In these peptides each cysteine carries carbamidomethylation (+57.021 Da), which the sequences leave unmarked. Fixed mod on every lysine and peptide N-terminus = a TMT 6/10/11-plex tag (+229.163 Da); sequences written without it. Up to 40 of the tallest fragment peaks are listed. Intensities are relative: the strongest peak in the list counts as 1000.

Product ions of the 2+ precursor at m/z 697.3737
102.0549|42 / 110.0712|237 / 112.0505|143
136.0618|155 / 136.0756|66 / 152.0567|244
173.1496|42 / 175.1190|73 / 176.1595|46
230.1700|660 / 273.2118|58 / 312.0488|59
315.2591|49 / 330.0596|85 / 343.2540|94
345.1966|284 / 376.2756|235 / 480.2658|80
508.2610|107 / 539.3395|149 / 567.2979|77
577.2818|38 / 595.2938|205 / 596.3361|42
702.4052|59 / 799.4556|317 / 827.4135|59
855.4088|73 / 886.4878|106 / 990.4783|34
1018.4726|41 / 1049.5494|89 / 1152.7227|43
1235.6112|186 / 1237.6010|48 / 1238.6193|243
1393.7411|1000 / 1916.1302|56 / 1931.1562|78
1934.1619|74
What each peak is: 376.28 is y1 +K; 539.34 is y2 +Y; 702.41 is y3 +Y; 799.46 is y4 +P; 886.49 is y5 +S; 1049.55 is y6 +Y; 345.20 is b1 +D; 508.26 is b2 +Y; 595.29 is b3 +S; 855.41 is b5 +PY; 1018.47 is b6 +Y; 577.28 is b3-H2O; 480.27 is a2; 567.30 is a3; 827.41 is a5; 990.48 is a6; 1393.74 is prec; 136.08 is immonium Y; 230.17 is cleaved tag
First choice: DYSPYYK
Estimated probability: 99%
Modifications: only the fixed ones | Calculated monoisotopic mass: 1392.7331 Da | Matched intensity: 64% | Bond coverage: 6 of 6 | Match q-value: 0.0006

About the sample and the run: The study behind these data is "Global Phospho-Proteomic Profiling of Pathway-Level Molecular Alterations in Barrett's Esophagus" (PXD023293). The sample derives from Homo sapiens. enzyme=trypsin. MS instrument: Q Exactive HF-X. The software merged each recognised isotope cluster into one peak at charge 1.